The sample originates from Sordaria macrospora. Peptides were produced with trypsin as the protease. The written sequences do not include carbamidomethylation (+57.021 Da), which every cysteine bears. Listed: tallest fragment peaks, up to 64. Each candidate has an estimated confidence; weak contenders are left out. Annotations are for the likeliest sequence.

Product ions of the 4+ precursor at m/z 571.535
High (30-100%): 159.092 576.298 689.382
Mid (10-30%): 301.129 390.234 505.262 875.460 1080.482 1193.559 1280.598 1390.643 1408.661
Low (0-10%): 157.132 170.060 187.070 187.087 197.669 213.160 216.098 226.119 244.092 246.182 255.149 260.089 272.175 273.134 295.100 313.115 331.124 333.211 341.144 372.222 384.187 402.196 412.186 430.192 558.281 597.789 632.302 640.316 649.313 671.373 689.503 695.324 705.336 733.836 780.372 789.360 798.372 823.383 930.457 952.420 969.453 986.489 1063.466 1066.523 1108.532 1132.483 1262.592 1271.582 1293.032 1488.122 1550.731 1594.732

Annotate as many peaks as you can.
246.182 y2+ +VK; 333.211 y3+ +S; 390.234 y4+ +G; 505.262 y5+ +D; 576.298 y6+ +A; 689.382 y7+ +I; 875.460 y8+ +W; 301.129 b2+ +HY; 695.324 b5+ +KEH; 823.383 b6+ +Q; 952.420 b7+ +E; 1080.482 b8+ +Q; 1193.559 b9+ +L; 1280.598 b10+ +S; 1408.661 b11+ +Q; 1594.732 b12+ +W; 372.222 y4-H2O+; 558.281 y6-H2O+; 671.373 y7-H2O+; 986.489 y9-NH3+; 1063.466 b8-NH3+; 1262.592 b10-H2O+; 1390.643 b11-H2O+; 789.360 b12-NH3++; 273.134 a2+; 187.070 AD internal; 216.098 SQ internal; 244.092 ADG internal; 260.089 DGS internal; 331.124 ADGS internal; 159.092 imm. W

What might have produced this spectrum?
HYKEHQEQLSQWIADGSVK
Est. probability: 0.99
Other possibilities: nothing close

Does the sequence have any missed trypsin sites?
Cleavage was missed after K3, for a total of 1.